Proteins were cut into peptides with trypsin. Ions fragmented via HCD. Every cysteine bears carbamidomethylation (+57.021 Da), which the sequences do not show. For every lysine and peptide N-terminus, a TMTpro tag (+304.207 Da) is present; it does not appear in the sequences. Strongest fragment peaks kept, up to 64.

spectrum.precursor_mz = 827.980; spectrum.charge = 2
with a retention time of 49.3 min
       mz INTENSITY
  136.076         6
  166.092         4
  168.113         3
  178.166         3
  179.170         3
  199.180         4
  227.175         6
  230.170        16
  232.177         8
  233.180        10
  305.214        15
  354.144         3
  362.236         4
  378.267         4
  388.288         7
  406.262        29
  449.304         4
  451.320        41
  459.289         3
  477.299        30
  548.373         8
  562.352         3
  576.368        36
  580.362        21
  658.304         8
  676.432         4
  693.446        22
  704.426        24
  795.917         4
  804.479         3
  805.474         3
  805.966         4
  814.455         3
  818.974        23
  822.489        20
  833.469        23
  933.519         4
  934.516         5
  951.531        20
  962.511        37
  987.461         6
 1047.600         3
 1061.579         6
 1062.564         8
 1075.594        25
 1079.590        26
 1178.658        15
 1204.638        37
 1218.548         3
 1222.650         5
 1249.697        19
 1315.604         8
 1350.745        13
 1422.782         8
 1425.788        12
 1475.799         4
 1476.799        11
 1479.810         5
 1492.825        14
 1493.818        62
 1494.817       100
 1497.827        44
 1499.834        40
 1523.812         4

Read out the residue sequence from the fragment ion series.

Taking the precursor at m/z 827.980 with its charge of 2+, we get a neutral mass of 1653.945 Da.

y ions read from the C-terminal end; the starting point is water plus a proton (19.018):
y1 451.320: +432.302 = K(+304.21)
y2 580.362: +129.042 = E
y3 693.446: +113.084 = L/I
y4 822.489: +129.043 = E
y5 951.531: +129.042 = E
y6 1079.590: +128.059 = Q
y7 1178.658: +99.068 = V
y8 1249.697: +71.039 = A
From the end of the y ladder to the whole peptide (MH+): 405.26 = T with the terminal +304.21

b ladder from the N-terminus, baseline proton = 1.007:
b1 406.262: +405.255 = T with the terminal +304.21
b2 477.299: +71.037 = A
b3 576.368: +99.069 = V
b4 704.426: +128.058 = Q
b5 833.469: +129.043 = E
b6 962.511: +129.042 = E
b7 1075.594: +113.083 = L/I
b8 1204.638: +129.044 = E
(MH+ - H2O) less the final b ion: 432.30 = K(+304.21)

With a calculated mass of 1653.943 Da, TAVQEELEK is the matched peptide. The masses do not tell L from I, so that choice is not read from the ladders.

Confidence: very high, 99%
Matched peaks: 305.214 -> intact tag, 378.267 -> a1, 406.262 -> b1, 449.304 -> a2, 451.320 -> y1, 459.289 -> b2-H2O, 477.299 -> b2, 548.373 -> a3, 562.352 -> y2-H2O, 576.368 -> b3, 580.362 -> y2, 676.432 -> a4, 693.446 -> y3, 704.426 -> b4, 804.479 -> y4-H2O, 805.474 -> a5, 818.974 -> p-H2O 2+, 822.489 -> y4, 833.469 -> b5, 933.519 -> y5-H2O, 934.516 -> a6, 951.531 -> y5, 962.511 -> b6, 1047.600 -> a7, 1061.579 -> y6-H2O, 1062.564 -> y6-NH3, 1075.594 -> b7, 1079.590 -> y6, 1178.658 -> y7, 1204.638 -> b8, 1249.697 -> y8